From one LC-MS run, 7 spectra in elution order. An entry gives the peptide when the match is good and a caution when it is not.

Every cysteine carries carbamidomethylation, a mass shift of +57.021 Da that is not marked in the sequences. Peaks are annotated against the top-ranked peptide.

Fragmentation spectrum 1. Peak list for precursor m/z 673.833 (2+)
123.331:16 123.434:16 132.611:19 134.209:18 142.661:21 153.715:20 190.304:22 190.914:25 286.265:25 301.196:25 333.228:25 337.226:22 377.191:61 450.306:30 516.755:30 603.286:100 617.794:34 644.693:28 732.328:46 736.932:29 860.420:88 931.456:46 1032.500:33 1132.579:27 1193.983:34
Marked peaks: y2 = 377.191, y8++ = 516.755, y4 = 603.286, y5 = 732.328, y6 = 860.420, y7 = 931.456, y8 = 1032.500
Call: ISNTAKEPEW[Oxidation]R, probability 75%

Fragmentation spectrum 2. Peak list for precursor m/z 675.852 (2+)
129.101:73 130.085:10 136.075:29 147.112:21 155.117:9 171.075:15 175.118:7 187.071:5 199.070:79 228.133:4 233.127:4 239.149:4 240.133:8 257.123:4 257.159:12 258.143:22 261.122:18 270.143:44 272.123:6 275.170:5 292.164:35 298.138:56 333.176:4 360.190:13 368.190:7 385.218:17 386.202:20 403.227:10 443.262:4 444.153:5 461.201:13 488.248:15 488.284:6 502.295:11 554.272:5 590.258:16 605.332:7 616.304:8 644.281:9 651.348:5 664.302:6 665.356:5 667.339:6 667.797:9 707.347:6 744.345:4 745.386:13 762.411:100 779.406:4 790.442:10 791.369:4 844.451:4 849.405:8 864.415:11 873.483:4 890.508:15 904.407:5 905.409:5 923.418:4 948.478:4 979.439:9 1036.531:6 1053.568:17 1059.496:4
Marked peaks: y1-H2O = 129.101, y1-NH3 = 130.085, imm. Y = 136.075, y1 = 147.112, a2 = 171.075, b2 = 199.070, int VQ = 228.133, int PY-CO = 233.127, int QQ = 257.123, y2-H2O = 257.159, y2-NH3 = 258.143, int PY = 261.122, a3 = 270.143, y2 = 275.170, int YK = 292.164, b3 = 298.138, int PYV = 360.190, y3-H2O = 385.218, y3-NH3 = 386.202, y3 = 403.227, b4 = 461.201, int PYVQ = 488.248, int VYKP = 488.284, y4 = 502.295, y10++ = 605.332, int PYVQQ = 616.304, y5 = 665.356, prec-NH3++ = 667.339, y6-NH3 = 745.386, y6 = 762.411, b7 = 849.405, y7-NH3 = 873.483, y7 = 890.508, b8 = 948.478, y8 = 1053.568
Call: [Delta:H(2)C(2)]-DGVYKPYVQQK, probability 90%

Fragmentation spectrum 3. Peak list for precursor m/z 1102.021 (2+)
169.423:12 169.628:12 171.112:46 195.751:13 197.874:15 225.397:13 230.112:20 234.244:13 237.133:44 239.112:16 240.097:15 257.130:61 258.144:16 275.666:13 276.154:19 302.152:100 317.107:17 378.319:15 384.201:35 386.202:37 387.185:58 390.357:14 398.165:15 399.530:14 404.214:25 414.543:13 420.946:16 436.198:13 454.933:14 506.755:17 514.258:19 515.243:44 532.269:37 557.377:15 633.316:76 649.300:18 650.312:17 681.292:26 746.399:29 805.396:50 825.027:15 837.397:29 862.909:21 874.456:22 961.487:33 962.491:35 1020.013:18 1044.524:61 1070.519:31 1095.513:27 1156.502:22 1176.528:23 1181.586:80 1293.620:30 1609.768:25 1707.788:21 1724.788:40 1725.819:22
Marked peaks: b2 = 171.112, y2-H2O = 258.144, y2 = 276.154, b3 = 302.152, int N[Deamidated]GGS = 317.107, y3-H2O = 386.202, y3-NH3 = 387.185, y3 = 404.214, y4-H2O = 514.258, y4-NH3 = 515.243, y4 = 532.269, y5 = 633.316, y6 = 746.399, y15-CH4SO++ = 805.396, y15++ = 837.397, y7 = 874.456, y8 = 961.487, y8 isotope = 962.491, y9-CH4SO = 1044.524, b11 = 1095.513, y10-CH4SO = 1181.586
Call: GIMLN[Deamidated]GGSVQHM[Oxidation]SQLTQQEK, probability 90%

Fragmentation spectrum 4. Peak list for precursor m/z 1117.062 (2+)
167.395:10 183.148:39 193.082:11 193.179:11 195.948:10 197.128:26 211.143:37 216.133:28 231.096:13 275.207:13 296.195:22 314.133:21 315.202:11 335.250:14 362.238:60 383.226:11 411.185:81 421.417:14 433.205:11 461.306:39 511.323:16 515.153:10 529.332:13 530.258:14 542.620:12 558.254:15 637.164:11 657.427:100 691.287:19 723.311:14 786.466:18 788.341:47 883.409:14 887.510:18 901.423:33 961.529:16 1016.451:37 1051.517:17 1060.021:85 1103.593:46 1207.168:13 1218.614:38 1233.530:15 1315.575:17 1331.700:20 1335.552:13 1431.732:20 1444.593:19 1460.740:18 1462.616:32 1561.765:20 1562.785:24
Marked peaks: a2 = 183.148, int PV = 197.128, b2 = 211.143, int SK = 216.133, int TE = 231.096, y2 = 275.207, int PVV = 296.195, int PTD = 314.133, int VSK = 315.202, y3 = 362.238, int PVVS = 383.226, int PPTD = 411.185, y4 = 461.306, int PVVSK = 511.323, int PPTDF = 558.254, y6 = 657.427, int PTDFTE = 691.287, y7 = 786.466, b8-H2O = 883.409, y8 = 887.510, b8 = 901.423, y19-NH3++ = 1051.517, y19++ = 1060.021, y10 = 1103.593, y11 = 1218.614, y12 = 1331.700, y13 = 1460.740
Call: IPPTDFTEIDSETEPVVSKK picked at isotope +1, probability 99%

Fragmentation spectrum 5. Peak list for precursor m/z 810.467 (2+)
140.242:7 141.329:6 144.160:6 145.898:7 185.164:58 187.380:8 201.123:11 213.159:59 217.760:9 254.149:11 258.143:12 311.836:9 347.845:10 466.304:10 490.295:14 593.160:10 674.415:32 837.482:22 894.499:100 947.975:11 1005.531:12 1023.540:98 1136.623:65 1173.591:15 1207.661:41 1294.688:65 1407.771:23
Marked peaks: a2 = 185.164, int LS = 201.123, b2 = 213.159, b5-H2O = 466.304, y4 = 490.295, y6 = 674.415, y7 = 837.482, y8 = 894.499, y9-H2O = 1005.531, y9 = 1023.540, y10 = 1136.623, y11 = 1207.661, y12 = 1294.688, y13 = 1407.771
Call: VLLSALEGYAITSVR[Dimethyl], probability 85%

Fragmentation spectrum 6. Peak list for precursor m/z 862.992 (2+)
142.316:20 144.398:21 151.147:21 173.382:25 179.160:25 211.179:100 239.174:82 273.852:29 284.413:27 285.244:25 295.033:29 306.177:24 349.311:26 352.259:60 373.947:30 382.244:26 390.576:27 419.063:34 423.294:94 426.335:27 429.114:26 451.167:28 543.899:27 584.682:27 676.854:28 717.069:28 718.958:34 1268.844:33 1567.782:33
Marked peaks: a2 = 211.179, b2 = 239.174, b3 = 352.259, b4 = 423.294
Call: [Delta:H(2)C(2)]-VIIAITEGIPVADM[Oxidation]IK, probability 25%

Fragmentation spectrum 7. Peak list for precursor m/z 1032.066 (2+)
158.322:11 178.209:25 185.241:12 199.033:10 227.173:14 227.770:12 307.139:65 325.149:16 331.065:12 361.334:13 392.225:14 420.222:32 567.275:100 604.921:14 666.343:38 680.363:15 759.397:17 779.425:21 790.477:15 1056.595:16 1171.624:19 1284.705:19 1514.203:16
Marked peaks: int LL = 227.173, b4-H2O = 307.139, b4 = 325.149, b5-H2O = 420.222, b6 = 567.275, b7 = 666.343, y8 = 759.397, b8 = 779.425, y11 = 1056.595, y12 = 1171.624, y13 = 1284.705
Call: [Delta:H(2)C(2)]-GGPSIEVLLDLALGNDAAIAK, probability 40%

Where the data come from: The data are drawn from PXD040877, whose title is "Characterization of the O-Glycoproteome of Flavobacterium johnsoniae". Taxonomy: Flavobacterium johnsoniae UW101. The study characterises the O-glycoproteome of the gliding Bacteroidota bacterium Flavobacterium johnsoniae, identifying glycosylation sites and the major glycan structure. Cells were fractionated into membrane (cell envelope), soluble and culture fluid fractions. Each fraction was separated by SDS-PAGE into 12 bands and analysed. Conditions of this sample: strain: UW101; material: soluble fraction; extract: SDS-PAGE gel bands, trypsin digest. For digestion, trypsin was used. These spectra were measured on Orbitrap Fusion Lumos.